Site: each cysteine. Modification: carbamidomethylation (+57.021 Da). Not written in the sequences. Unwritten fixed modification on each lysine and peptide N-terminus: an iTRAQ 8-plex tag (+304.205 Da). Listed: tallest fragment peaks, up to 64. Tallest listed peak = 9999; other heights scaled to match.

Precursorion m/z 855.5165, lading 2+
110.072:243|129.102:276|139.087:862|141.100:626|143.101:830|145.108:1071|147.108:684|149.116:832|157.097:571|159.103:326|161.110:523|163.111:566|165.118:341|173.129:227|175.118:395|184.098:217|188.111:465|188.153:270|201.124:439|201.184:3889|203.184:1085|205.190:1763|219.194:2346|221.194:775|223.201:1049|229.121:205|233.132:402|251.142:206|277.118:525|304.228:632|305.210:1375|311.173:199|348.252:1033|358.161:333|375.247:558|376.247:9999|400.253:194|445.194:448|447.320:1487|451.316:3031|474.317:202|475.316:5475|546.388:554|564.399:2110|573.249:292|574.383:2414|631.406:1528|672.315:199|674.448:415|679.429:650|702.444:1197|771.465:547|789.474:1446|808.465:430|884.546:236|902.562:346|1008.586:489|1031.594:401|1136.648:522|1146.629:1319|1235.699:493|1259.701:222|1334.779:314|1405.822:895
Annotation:
b1: 376.25
b2: 475.32
y1: 451.32
b3: 574.38
y2: 564.40
b4: 631.41
a2: 447.32
b6: 789.47
whole tag: 305.21
b9: 1146.63
b5: 702.44
a1: 348.25
y3: 679.43
int(VG): 157.10
a3: 546.39
b6-18: 771.47
y8: 1136.65
y9: 1235.70
y6: 1008.59
int(SLED): 445.19
int(SL): 201.12
y4: 808.47
a5: 674.45
b8: 1031.59
b7: 902.56
int(LED): 358.16
y10: 1334.78
int(VG-28): 129.10
b7-18: 884.55
int(SL-28): 173.13
b10: 1259.70
Potential peptides: {"AVVGASLEDIK": "very high"}
Mods: only the fixed ones
Precursor mass error: -0.0 ppm
Bonds covered: 10 of 10
Protein match: Large ribosomal subunit protein eL24-related N-terminal domain-containing protein (PHATRDRAFT_19152, B7FUP5)
Location: 83-93
Protein's organism: Phaeodactylum tricornutum
Residues the ladder does not order: none

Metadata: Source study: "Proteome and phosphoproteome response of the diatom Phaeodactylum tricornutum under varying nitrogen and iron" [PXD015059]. Taxonomy: Phaeodactylum tricornutum. Experimental condition: material: cells. Enzyme: trypsin. Instrument | LTQ Orbitrap Velos.